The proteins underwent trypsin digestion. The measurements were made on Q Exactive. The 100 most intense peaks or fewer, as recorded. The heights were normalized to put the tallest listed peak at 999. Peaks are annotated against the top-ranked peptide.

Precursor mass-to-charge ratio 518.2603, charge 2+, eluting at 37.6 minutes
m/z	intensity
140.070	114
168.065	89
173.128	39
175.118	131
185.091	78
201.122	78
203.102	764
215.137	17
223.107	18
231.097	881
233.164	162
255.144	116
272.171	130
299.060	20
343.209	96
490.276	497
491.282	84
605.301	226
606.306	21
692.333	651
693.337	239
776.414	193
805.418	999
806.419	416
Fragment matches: 175.118: y1; 272.171: y2; 343.209: y3; 490.276: y4; 605.301: y5; 692.333: y6; 805.418: y7; 231.097: b2; 255.144: y2-17; 203.102: a2; 173.128: internal-LS-28; 201.122: internal-LS; 491.282: y4+i; 606.306: y5+i; 693.337: y6+i; 806.419: y7+i
Putative peptide: TELSDFAPR
Certainty: firm
Theoretical neutral mass: 1034.5033 Da
Matched intensity: 89%
Bond coverage: 7 of 8
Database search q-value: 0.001